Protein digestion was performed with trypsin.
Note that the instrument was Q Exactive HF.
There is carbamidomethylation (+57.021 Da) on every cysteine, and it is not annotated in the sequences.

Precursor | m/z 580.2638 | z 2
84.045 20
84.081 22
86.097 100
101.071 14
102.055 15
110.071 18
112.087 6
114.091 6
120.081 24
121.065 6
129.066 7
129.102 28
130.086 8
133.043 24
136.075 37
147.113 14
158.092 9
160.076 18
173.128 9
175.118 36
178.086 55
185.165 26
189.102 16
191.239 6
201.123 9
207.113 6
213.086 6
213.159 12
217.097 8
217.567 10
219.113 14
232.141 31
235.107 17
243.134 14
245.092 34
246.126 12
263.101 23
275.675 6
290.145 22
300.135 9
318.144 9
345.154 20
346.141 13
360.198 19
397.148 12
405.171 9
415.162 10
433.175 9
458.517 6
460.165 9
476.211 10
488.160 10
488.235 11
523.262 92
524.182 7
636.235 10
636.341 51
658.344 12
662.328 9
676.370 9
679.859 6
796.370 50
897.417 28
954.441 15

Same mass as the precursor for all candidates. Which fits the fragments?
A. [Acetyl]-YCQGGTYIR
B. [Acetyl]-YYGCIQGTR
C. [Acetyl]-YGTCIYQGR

C
For the b and y ions, the match counts are 2 for A, 2 for B and 10 for C.

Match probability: 90%
Peak identities:
- 175.118: y1
- 232.141: y2
- 360.198: y3
- 523.262: y4
- 636.341: y5
- 796.370: y6
- 897.417: y7
- 954.441: y8
- 263.101: b2
- 524.182: b4
- 158.092: y1-NH3
- 245.092: b2-H2O
- 346.141: b3-H2O
- 178.086: a1
- 235.107: a2
- 84.045: immonium Q-NH3
- 86.097: immonium L/I
- 101.071: immonium Q
- 112.087: immonium R-NH3
- 133.043: immonium C(cam)
- 136.075: immonium Y